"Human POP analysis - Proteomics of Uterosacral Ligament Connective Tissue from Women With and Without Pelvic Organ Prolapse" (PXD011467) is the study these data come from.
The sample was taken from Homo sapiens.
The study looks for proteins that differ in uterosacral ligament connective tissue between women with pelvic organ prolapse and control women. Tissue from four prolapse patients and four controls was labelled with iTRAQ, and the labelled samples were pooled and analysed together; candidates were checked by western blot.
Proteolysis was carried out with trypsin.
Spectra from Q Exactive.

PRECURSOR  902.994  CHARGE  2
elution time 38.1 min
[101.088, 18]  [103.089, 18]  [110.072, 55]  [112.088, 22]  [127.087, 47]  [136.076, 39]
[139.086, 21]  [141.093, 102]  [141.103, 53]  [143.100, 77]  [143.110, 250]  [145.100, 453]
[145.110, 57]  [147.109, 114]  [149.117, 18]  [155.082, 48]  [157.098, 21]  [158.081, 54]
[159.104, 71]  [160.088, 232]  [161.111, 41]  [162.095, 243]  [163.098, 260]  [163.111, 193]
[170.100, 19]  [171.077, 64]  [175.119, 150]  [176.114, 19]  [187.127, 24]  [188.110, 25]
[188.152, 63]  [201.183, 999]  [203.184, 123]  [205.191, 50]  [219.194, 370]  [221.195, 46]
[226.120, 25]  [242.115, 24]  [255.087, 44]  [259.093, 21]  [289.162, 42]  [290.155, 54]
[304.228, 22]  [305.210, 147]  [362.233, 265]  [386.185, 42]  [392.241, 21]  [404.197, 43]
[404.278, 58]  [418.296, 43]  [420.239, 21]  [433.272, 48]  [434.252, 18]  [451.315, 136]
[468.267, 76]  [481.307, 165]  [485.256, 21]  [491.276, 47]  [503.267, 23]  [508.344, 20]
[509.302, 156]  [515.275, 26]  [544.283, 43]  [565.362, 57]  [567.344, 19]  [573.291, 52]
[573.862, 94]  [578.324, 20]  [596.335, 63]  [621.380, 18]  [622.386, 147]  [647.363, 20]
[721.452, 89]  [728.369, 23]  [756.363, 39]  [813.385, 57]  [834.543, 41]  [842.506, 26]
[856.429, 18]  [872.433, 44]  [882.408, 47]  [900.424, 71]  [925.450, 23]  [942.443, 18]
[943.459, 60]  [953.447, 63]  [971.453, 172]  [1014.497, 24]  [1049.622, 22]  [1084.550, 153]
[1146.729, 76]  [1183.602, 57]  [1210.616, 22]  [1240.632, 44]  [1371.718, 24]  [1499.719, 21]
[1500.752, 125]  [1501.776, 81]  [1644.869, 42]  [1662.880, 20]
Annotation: tag ion 305.210; b1 362.233; y1 451.315; a2 481.307; y2 508.344; b2 509.302; y3 565.362; b3-H2O 578.324; b3 596.335; y4 622.386; y5 721.452; a4 728.369; b4 756.363; b5 813.385; y6 834.543; b6-H2O 882.408; b6 900.424; a7 943.459; b7-H2O 953.447; b7 971.453; y9 1049.622; b8 1084.550; b9 1183.602; b10 1240.632
Call: (itraq8)-GFSC(cam)GSAIVGGGK(itraq8) 99%
Formula: C64[13C]14H129N21[15N]2O23S
Theoretical neutral mass: 1803.9763 Da
Explained intensity: 26%
Bonds covered: 12 of 12
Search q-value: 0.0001
Protein's organism: Homo sapiens
Order not shown by the fragments: none